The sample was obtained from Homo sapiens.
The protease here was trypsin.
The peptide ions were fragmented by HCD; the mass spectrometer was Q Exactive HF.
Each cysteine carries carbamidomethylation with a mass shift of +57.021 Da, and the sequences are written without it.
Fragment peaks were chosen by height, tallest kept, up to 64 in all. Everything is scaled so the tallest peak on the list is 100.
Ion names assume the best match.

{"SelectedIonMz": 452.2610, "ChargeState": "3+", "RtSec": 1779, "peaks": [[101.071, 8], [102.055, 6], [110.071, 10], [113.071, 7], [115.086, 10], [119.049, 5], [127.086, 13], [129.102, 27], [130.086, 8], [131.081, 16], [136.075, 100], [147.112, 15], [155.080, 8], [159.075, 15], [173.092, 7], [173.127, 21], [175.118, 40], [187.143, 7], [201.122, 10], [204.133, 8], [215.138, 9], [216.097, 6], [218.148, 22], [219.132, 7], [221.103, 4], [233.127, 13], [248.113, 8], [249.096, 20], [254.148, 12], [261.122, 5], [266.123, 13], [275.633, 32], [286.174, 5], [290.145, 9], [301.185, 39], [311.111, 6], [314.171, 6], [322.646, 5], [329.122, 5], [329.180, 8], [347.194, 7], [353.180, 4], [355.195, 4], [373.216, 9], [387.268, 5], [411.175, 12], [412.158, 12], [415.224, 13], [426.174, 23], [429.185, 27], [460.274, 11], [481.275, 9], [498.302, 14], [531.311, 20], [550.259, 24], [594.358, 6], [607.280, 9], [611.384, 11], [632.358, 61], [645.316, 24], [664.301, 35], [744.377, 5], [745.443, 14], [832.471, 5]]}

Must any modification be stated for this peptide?
None to report.

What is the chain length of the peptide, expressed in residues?
12 residues in total.

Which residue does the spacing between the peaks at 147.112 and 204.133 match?
A residue mass of 57.021, that of glycine (G), matches the observed gap of 57.021.

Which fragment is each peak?
101.071: immonium Q
102.055: immonium E
129.102: y1-H2O
130.086: y1-NH3
147.112: y1
204.133: y2
301.185: y3
329.180: y9+++
415.224: y4
481.275: b4-NH3
498.302: b4
594.358: b5-NH3
611.384: b5
645.316: y6
744.377: y7

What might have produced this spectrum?
#1 KLQQLVTENPGK, probability 99%
Further peaks fit a co-eluting peptide: QHYPYGGPYDR/3 at m/z 451.54, with y1 175.118, b2 266.123, y2 290.145, b3 429.185, y4 550.259, y5 607.280, y6 664.301